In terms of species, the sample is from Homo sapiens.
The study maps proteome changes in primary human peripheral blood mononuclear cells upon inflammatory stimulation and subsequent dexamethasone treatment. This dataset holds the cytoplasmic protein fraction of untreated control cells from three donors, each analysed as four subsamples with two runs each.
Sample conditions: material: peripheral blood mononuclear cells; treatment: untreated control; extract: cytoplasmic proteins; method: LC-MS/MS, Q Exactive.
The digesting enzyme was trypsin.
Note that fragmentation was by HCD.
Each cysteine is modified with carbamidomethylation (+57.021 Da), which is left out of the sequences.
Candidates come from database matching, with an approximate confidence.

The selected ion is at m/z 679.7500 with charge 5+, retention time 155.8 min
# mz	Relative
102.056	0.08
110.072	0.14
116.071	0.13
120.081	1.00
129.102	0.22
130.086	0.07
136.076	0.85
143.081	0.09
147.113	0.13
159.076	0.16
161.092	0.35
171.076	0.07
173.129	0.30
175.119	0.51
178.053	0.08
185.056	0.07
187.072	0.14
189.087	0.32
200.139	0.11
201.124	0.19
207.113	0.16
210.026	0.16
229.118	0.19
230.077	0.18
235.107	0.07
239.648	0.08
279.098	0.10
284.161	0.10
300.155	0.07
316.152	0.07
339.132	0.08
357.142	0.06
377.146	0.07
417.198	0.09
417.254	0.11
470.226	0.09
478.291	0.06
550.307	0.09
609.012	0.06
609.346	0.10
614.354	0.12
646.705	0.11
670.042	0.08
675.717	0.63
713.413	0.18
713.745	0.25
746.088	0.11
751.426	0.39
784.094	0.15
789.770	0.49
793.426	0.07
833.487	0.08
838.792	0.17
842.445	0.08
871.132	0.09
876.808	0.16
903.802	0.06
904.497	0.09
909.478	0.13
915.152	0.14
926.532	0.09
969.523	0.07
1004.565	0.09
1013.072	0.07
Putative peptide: TSIDAYDNFDNISLAQRLEKHELIEFRR via the M+1 peak (85%)
Theoretical neutral mass: 3392.7113 Da | Explained intensity: 80% | Observed mass: 3393.714 Da (M+1 peak)
Assigned peaks: y1 175.119 | y3 478.291 | y3²⁺ 239.648 | y6²⁺ 417.254 | y8²⁺ 550.307 | y9²⁺ 614.354 | y14³⁺ 609.012 | y15³⁺ 646.705 | y16²⁺ 1013.072 | y16³⁺ 675.717 | y17³⁺ 713.413 | y18³⁺ 751.426 | y19³⁺ 789.770 | y20³⁺ 838.792 | y21³⁺ 876.808 | y22³⁺ 915.152 | b2 189.087 | b4 417.198 | y14-NH3²⁺ 904.497 | y16-NH3²⁺ 1004.565 | b2-H2O 171.076 | b3-H2O 284.161 | b5-H2O 470.226 | a2 161.092 | DA-CO internal 159.076 | SI-CO internal 173.129 | DA internal 187.072 | SI internal 201.124 | AY-CO internal 207.113 | ID internal 229.118 | DN internal 230.077 | AY internal 235.107 | YD internal 279.098 | IDA internal 300.155 | SID internal 316.152 | DNF internal 377.146 | immonium E 102.056 | immonium H 110.072 | immonium F 120.081 | immonium Y 136.076 | y14³⁺+i 609.346 | y17³⁺+i 713.745